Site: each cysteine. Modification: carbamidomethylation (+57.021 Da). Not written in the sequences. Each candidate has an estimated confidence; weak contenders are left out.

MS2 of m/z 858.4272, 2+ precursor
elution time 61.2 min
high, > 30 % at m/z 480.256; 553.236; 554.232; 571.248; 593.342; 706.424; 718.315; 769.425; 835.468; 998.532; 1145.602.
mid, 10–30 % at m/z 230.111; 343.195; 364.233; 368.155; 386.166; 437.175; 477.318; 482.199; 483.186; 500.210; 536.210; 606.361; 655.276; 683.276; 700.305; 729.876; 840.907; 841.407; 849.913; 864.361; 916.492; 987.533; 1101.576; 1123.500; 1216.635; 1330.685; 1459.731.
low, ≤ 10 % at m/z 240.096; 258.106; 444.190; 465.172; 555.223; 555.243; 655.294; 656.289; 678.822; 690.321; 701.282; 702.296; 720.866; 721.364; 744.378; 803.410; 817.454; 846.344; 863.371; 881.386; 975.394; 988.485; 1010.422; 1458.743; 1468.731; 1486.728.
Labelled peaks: 553.236 b5-H2O; 998.532 y8; 835.468 y7; 1145.602 y9; 480.256 y4; 571.248 b5; 593.342 y5; 718.315 b6; 706.424 y6; 700.305 b6-H2O; 729.876 y12++; 230.111 y2; 482.199 b4-H2O; 1216.635 y10; 368.155 b3-H2O; 849.913 p-NH3++; 483.186 b4-NH3; 1330.685 y11; 386.166 b3; 343.195 y3; 864.361 b7-NH3; 477.318 internal ILHL; 364.233 internal ILH; 1123.500 b9; 500.210 b4; 258.106 b2; 690.321 a6; 701.282 b6-NH3; 721.364 y12-NH3++; 1486.728 b12; 720.866 y12-H2O++; 1458.743 y12; 240.096 b2-H2O; 678.822 b11-NH3++; 863.371 b7-H2O; 881.386 b7; 817.454 y7-H2O; 1010.422 b8; 1468.731 b12-H2O
What it could be: {"EQQNAFYEILHLPN": 0.99}
Mods: none
Molecular formula: C78H114N20O24
Mass error: +4.9 ppm
Backbone bonds with an ion: 11 of 13
Protein: Immunoglobulin G-binding protein A (spa, P38507)
Organism: Staphylococcus aureus
Termini: one end was not made by the enzyme
Order not fixed by the main ion series: E1-Q2, P13-N14

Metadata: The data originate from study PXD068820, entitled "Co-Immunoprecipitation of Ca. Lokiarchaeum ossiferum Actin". Organism: Candidatus Lokiarchaeum ossiferum. Mild formaldehyde crosslinking, detergent lysis, anti-Lokiactin or IgG magnetic-bead IP; on-bead LysC/trypsin digestion, C18 StageTips; nanoLC (Aurora C18, 60 min gradient) on timsTOF HT in DDA-PASEF mode; FragPipe label-free quantification. Sample details: material: formaldehyde-crosslinked cell lysate; treatment: IgG beads (control); extract: immunoprecipitation, on-bead digest. Protease for the digest: trypsin. Which instrument? timsTOF HT.